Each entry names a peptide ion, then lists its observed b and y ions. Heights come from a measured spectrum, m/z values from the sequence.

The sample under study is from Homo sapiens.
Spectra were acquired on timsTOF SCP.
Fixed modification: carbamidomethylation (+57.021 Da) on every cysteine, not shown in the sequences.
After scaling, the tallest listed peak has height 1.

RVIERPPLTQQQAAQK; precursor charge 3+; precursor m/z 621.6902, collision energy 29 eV
346.208: 0.300 <y3> / 417.246: 0.238 <y4> / 498.303: 0.242 <b4> / 531.825: 0.493 <b9 2+> / 595.854: 0.189 <b10 2+> / 605.333: 0.286 <y11 2+> / 654.405: 0.335 <b5> / 723.912: 0.410 <b12 2+> / 759.431: 0.604 <b13 2+> / 794.950: 1.000 <b14 2+> /
853.981: 0.458 <y15 2+> / 858.979: 0.498 <b15 2+>

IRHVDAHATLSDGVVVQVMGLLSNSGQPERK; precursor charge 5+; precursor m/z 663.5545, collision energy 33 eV
401.214: 0.597 <y7 2+> / 415.225: 0.495 <b7 2+> / 432.257: 0.538 <y3> / 458.236: 0.607 <y8 2+> / 501.267: 0.629 <b9 2+> / 501.752: 0.538 <y9 2+> / 529.309: 0.387 <y4> / 557.809: 0.586 <b10 2+> / 558.294: 0.516 <y10 2+> / 621.347: 0.473 <b5> /
643.347: 0.564 <y12 2+> / 657.368: 0.172 <y5> / 658.839: 0.532 <b12 2+> / 687.350: 0.736 <b13 2+> / 692.384: 0.048 <b6> / 708.867: 0.962 <y13 2+> / 714.389: 0.468 <y6> / 736.884: 0.591 <b14 2+> / 758.401: 0.683 <y14 2+> / 786.418: 1.000 <b15 2+> /
801.421: 0.645 <y7> / 822.430: 0.548 <y15 2+> / 829.443: 0.527 <b7> / 835.952: 0.559 <b16 2+> / 871.965: 0.398 <y16 2+> / 899.982: 0.484 <b17 2+> / 900.480: 0.048 <b8> / 915.464: 0.419 <y8> / 1001.528: 0.393 <b9> / 1002.496: 0.274 <y9> /
1100.573: 0.355 <y21 2+> / 1115.580: 0.505 <y10> / 1201.644: 0.312 <b11>

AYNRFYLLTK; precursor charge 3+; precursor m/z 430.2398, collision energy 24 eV
361.245: 0.774 <y3> / 474.329: 0.819 <y4> / 527.806: 0.707 <y8 2+> / 609.338: 0.714 <y9 2+> / 652.320: 1.000 <b5> / 784.460: 0.195 <y6> / 815.383: 0.519 <b6>

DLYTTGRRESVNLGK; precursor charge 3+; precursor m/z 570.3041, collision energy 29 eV
558.318: 0.689 <y10 2+> / 590.291: 0.770 <b10 2+> / 617.362: 0.632 <y6> / 659.365: 0.632 <y12 2+> / 696.847: 1.000 <b12 2+> / 740.897: 0.684 <y13 2+> / 753.389: 0.402 <b13 2+> / 781.900: 0.788 <b14 2+>

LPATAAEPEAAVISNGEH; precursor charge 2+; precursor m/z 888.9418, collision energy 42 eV
285.119: 0.702 <y2> / 342.141: 0.512 <y3> / 383.229: 0.643 <b4> / 454.266: 0.685 <b5> / 456.184: 0.548 <y4> / 525.303: 0.428 <b6> / 543.216: 0.428 <y5> / 654.346: 1.000 <b7> / 656.300: 0.470 <y6> / 755.368: 0.435 <y7> /
826.405: 0.256 <y8> / 897.442: 0.506 <y9> / 951.478: 0.482 <b10> / 1022.515: 0.214 <b11> / 1123.538: 0.447 <y11> / 1234.668: 0.214 <b13>